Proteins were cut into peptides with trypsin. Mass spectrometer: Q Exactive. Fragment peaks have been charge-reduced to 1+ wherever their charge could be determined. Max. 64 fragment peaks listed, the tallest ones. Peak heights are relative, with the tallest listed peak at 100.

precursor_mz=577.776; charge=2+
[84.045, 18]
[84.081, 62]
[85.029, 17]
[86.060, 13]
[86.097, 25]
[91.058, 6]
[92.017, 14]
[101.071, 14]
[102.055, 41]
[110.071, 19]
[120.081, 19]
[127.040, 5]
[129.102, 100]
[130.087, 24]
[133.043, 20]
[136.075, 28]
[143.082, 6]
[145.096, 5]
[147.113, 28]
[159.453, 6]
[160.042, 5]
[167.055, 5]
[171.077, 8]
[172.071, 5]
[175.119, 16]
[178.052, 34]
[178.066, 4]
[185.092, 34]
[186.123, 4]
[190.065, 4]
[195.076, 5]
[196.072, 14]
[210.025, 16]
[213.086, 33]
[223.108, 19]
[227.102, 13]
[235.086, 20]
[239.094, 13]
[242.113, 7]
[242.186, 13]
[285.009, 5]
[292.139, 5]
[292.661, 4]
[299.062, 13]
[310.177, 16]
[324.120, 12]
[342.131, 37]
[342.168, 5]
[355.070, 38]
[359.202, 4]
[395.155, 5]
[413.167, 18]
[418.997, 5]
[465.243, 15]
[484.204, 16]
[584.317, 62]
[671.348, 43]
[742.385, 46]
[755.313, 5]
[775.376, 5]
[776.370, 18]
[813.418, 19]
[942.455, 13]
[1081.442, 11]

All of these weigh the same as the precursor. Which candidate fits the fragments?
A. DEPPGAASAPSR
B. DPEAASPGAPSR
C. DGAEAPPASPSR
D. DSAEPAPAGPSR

B, DPEAASPGAPSR.

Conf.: very high
Peaks accounted for: 84.045 imm(E-H2O), 102.055 imm(E), 175.119 y1, 185.092 a2, 195.076 b2-H2O, 213.086 b2, 242.113 int(SPG), 292.661 y6++, 324.120 b3-H2O, 342.131 b3, 359.202 y3, 395.155 b4-H2O, 413.167 b4, 484.204 b5, 584.317 y6, 671.348 y7, 742.385 y8, 813.418 y9, 942.455 y10